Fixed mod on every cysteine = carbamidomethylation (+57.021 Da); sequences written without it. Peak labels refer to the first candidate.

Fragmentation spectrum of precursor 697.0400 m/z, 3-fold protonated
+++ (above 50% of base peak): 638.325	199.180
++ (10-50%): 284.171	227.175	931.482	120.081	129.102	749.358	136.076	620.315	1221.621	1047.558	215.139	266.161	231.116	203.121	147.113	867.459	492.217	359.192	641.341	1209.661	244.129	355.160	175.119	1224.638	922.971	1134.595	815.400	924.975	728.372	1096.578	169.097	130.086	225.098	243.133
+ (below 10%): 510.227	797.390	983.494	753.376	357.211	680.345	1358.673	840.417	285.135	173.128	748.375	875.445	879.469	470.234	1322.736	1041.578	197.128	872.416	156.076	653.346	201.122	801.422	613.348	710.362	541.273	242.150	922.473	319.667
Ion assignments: 120.081 -> immonium F | 129.102 -> y_1-18 | 130.086 -> y_1-17 | 147.113 -> y_1 | 169.097 -> internal-PA | 173.128 -> internal-LS-28 | 199.180 -> a_2 | 201.122 -> internal-LS | 225.098 -> internal-HS | 227.175 -> b_2 | 242.150 -> internal-LQ | 244.129 -> internal-SGV | 266.161 -> y_2-18 | 284.171 -> y_2 | 285.135 -> internal-FH | 319.667 -> y_6(2+) | 355.160 -> internal-PAAD | 357.211 -> internal-LSGV | 470.234 -> y_4 | 492.217 -> internal-PAADH | 541.273 -> y_5 | 620.315 -> y_6-18 | 638.325 -> y_6 | 748.375 -> y_7-18 | 749.358 -> y_7-17 | 753.376 -> y_14(2+) | 879.469 -> y_8 | 922.473 -> y_18-18(2+) | 922.971 -> y_18-17(2+) | 931.482 -> y_18(2+) | 1041.578 -> b_10 | 1047.558 -> y_10 | 1134.595 -> y_11 | 1209.661 -> b_12 | 1221.621 -> y_12 | 1322.736 -> b_13 | 1358.673 -> y_13
Top hit: LLSGVLFHSSPALQPAADHK as its M+1 isotope
Certainty: 0.90
Modifications: none
Chemical formula: C95H150N26O27
Matched intensity: 69%
Protein match: Mannosyl-oligosaccharide 1,2-alpha-mannosidase IA (MAN1A1, P33908)
Residues: 68-87
Observed mass: 2088.098 Da (M+1 peak)

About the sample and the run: The sample material stems from Homo sapiens. Sample conditions: run type: fraction series; strain: HEK293; material: cells; dose: 250 µg peptide; fraction: 06. Protein digestion was performed with trypsin. Fragmentation technique: HCD.